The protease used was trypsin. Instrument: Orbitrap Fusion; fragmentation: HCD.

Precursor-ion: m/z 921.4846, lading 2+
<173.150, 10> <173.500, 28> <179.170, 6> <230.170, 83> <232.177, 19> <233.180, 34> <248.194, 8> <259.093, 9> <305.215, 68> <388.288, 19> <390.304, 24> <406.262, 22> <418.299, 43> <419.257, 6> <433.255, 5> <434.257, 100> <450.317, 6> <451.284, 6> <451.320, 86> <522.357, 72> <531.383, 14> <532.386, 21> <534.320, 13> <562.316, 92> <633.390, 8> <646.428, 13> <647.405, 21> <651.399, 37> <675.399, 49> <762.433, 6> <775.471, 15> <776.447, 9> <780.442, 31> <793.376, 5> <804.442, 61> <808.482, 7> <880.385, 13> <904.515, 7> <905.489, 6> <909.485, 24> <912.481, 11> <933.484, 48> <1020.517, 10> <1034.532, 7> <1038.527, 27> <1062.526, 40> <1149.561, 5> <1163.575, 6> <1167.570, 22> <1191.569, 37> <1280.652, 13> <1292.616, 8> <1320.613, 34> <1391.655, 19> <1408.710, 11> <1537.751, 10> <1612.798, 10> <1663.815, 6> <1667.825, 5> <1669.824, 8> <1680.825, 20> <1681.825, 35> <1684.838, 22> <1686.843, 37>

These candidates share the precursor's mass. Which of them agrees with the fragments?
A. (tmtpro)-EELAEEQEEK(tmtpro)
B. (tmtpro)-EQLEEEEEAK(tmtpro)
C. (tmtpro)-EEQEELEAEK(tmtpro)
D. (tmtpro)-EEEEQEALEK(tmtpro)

(tmtpro)-EQLEEEEEAK(tmtpro), labeled B.

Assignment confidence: high
Peak annotations: [(259.093, "int. EE"), (305.215, "intact tag"), (406.262, "a1"), (434.257, "b1"), (451.320, "y1"), (522.357, "y2"), (534.320, "a2"), (562.316, "b2"), (633.390, "y3-H2O"), (647.405, "a3"), (651.399, "y3"), (675.399, "b3"), (762.433, "y4-H2O"), (776.447, "a4"), (780.442, "y4"), (804.442, "b4"), (905.489, "a5"), (909.485, "y5"), (912.481, "parent-H2O^2+"), (933.484, "b5"), (1020.517, "y6-H2O"), (1034.532, "a6"), (1038.527, "y6"), (1062.526, "b6"), (1149.561, "y7-H2O"), (1163.575, "a7"), (1167.570, "y7"), (1191.569, "b7"), (1280.652, "y8"), (1292.616, "a8"), (1320.613, "b8"), (1391.655, "b9"), (1408.710, "y9")]